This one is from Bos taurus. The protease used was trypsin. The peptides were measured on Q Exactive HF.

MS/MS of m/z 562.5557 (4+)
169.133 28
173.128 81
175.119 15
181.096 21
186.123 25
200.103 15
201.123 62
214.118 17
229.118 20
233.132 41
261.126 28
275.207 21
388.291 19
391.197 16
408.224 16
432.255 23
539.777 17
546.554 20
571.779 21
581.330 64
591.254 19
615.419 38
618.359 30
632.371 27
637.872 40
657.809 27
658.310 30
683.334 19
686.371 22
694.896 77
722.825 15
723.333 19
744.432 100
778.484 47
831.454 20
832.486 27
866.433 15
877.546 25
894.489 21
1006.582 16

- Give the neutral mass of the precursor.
  Evaluating 4 × (m/z − 1.00728) gives 2246.194 Da.

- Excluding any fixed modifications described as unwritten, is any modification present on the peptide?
  Yes, report oxidation on M1.

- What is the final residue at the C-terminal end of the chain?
  The residue is lysine (K).

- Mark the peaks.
  275.207 y2 +KK, 388.291 y3 +I, 615.419 y5 +NI, 778.484 y6 +Y, 877.546 y7 +V, 1006.582 y8 +E, 894.489 y15(2+), 261.126 b2 +M[+15.9949]L, 571.779 b10(2+), 233.132 a2, 546.554 parent-64(4+), 391.197 internal YNI, 683.334 internal PLKDND

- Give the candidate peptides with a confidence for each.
  M[+15.9949]LAQPLKDNDVEVYNIIKK (prob. 0.99)

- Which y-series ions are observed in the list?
  y2, y3, y5, y6, y7, y8 and y15.

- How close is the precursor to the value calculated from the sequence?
  theoretical_mz=562.5568; error=-1.9 ppm.